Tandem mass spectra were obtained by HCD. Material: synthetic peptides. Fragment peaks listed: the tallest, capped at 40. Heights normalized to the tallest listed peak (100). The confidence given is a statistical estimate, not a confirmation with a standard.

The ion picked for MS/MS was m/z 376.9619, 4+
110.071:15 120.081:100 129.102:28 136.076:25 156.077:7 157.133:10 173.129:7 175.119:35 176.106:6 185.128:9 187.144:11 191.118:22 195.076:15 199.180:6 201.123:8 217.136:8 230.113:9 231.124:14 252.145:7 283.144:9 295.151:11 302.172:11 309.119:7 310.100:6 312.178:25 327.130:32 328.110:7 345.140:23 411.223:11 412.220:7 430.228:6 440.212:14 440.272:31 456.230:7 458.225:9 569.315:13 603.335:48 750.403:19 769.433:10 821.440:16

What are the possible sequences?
{"QTDLLIAFYKHR": 0.99}

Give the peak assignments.
120.081: imm. F
603.335: y4
175.119: y1
327.130: b3-H2O
440.272: y3
136.076: imm. Y
312.178: y2
345.140: b3
750.403: y5
821.440: y6
110.071: imm. H
440.212: b4-H2O
411.223: y6²⁺
295.151: y2-NH3
302.172: y4²⁺
157.133: int IA-CO
185.128: int IA
458.225: b4
230.113: b2
328.110: b3-NH3
430.228: a4